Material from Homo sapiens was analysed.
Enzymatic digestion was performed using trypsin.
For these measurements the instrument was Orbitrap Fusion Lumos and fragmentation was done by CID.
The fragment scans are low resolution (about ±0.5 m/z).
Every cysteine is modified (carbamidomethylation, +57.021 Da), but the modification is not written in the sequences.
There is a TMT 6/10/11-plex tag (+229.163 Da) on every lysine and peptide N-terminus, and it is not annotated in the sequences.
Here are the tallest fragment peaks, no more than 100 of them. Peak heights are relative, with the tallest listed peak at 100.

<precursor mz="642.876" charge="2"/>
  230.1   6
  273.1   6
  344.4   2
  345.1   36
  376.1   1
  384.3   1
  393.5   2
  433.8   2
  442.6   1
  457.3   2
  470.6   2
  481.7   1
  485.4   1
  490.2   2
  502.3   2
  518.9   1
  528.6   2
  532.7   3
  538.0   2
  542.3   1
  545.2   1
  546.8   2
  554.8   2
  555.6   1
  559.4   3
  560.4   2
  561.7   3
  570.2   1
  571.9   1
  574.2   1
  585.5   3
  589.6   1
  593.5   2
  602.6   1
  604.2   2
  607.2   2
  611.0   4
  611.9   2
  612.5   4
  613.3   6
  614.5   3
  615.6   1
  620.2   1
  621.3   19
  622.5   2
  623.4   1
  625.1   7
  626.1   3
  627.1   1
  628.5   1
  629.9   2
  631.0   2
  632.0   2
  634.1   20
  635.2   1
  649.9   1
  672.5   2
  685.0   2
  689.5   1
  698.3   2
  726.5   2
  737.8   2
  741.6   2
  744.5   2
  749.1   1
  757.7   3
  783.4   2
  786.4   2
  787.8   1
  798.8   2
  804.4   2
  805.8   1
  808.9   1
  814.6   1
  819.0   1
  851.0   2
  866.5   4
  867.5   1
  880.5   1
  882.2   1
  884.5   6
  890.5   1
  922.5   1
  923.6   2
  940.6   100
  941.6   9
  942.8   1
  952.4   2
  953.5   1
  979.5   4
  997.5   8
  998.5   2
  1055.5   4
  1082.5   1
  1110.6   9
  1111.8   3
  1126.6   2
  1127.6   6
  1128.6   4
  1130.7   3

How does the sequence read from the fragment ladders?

A precursor at m/z 642.876 with charge 2+ means a neutral mass of 1283.737 Da.

The y ions, taken from the C-terminus, build up from water plus a proton (19.018):
y 502.3: +483.3 = a gap (residues unknown)
y 559.4: +57.1 = G
y 672.5: +113.1 = L/I
y 786.4: +113.9 = N
y 940.6: +154.2 = a gap that may be G + P (this step gives no order)
The whole peptide (MH+) lies 344.1 above the last y ion, matching D with the terminal +229.16

The b series is read from the N-terminus and starts from a proton (1.007):
b1 345.1: +344.1 = D with the terminal +229.16
b 613.3: +268.2 = a gap that may be H + M (this step gives no order)
b 884.5: +271.2 = a gap that may be D + R (this step gives no order)
b 997.5: +113.0 = L/I
b 1110.6: +113.1 = L/I
(MH+ - H2O) less the final b ion: 156.1 = R

From b 884.5, y 502.3 and the neutral mass: 101.0 = T

Putting the steps together: D{154.2}NLGTLLR. This is not a full sequence. I and L are not distinguished.

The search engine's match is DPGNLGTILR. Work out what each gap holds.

154.2 = PG (calculated 154.074)
The peptide's calculated mass is 1283.740 Da.

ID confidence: 99%
Fragment assignments: b1 at 345.1, y4 at 502.3, y5 at 559.4, b4 at 613.3, b4 isotope at 614.5, precursor-H2O^2 at 634.1, y6 at 672.5, y7 at 786.4, b7-H2O at 866.5, b7 at 884.5, y9 at 940.6, y9 isotope at 941.6, b8-H2O at 979.5, b8 at 997.5, b8 isotope at 998.5, b9 at 1110.6, b9 isotope at 1111.8